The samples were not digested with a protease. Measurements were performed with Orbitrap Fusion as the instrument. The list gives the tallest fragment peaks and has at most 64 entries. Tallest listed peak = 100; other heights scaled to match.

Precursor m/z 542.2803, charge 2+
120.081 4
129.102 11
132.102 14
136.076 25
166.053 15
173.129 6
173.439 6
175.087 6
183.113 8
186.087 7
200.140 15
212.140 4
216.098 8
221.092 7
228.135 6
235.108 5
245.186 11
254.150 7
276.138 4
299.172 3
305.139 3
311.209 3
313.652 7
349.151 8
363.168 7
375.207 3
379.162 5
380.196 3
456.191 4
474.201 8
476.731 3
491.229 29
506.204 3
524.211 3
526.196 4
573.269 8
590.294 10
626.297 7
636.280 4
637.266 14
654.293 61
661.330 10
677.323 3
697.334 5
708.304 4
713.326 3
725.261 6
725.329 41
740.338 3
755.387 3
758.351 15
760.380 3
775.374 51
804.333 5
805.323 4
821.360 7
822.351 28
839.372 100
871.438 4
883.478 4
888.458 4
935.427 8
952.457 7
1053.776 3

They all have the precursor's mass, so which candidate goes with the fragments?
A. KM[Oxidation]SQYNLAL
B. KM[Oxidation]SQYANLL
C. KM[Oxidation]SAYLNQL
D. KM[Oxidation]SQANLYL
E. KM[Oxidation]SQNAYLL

KM[Oxidation]SQYANLL, option B. Series b and y, matched ions: 7 for A, 10 for B, 5 for C, 6 for D and 8 for E.

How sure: 0.99
Fragment annotation:
- 132.102: y1
- 136.076: imm(Y)
- 186.087: int. AN
- 200.140: int. NL-28
- 212.140: b2-64
- 216.098: int. SQ
- 228.135: int. NL
- 235.108: int. YA
- 245.186: y2
- 276.138: b2
- 299.172: b3-64
- 349.151: int. YAN
- 363.168: b3
- 379.162: int. SQY
- 474.201: b4-17
- 476.731: b8(2+)
- 491.229: b4
- 526.196: int. M[Oxidation]SQY
- 590.294: b5-64
- 626.297: a5
- 636.280: b5-18
- 637.266: b5-17
- 654.293: b5
- 661.330: b6-64
- 697.334: a6
- 708.304: b6-17
- 725.329: b6
- 775.374: b7-64
- 821.360: b7-18
- 822.351: b7-17
- 839.372: b7
- 888.458: b8-64
- 935.427: b8-17
- 952.457: b8